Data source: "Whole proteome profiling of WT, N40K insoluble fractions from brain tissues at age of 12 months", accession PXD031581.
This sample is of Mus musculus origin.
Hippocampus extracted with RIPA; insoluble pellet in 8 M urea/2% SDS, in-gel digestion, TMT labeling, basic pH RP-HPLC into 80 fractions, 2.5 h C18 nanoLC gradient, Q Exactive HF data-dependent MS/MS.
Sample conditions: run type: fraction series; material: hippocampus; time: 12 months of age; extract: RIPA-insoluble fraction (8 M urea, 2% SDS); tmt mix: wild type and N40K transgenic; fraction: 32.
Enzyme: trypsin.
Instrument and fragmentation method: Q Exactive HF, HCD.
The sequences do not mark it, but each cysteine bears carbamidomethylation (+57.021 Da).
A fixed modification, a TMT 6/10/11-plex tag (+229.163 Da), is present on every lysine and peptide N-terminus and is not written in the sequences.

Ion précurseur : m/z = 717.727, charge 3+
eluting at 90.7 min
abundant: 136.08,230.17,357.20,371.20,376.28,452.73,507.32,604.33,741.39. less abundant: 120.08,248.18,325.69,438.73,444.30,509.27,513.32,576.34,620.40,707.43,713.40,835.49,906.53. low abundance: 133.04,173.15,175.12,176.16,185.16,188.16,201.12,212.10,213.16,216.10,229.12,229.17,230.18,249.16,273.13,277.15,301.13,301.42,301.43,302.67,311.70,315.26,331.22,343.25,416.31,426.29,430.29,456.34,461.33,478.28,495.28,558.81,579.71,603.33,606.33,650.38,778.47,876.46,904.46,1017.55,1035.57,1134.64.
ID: TICHYIVEAGASLMK
Confidence in the match: confident, 99%
Mods: only the fixed ones
Chemical formula: C90[13C]8H161N21[15N]2O26S2
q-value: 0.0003
From protein: Diacylglycerol kinase zeta (Dgkz, Q80UP3)
Residues: 873-887
Neutral mass: 2150.159 Da
What each peak is:
C(cam) immonium	133.04
Y immonium	136.08
int(IV-CO)	185.16
int(SL)	201.12
int(IV)	213.16
int(GAS)	216.10
int(VE)	229.12
intact tag	230.17
int(YI-CO)	249.16
int(HY-CO)	273.13
int(YI)	277.15
int(HY)	301.13
b(1)+	331.22
b(4)++	371.20
y(1)+	376.28
a(2)+	416.31
b(2)-H2O+	426.29
b(2)+	444.30
b(5)++	452.73
y(2)+	507.32
b(6)++	509.27
b(7)++	558.81
a(3)+	576.34
b(3)+	604.33
y(3)+	620.40
y(4)+	707.43
a(4)+	713.40
b(4)+	741.39
y(5)+	778.47
y(6)+	835.49
a(5)+	876.46
b(5)+	904.46
y(7)+	906.53
b(6)+	1017.55
y(8)+	1035.57
y(9)+	1134.64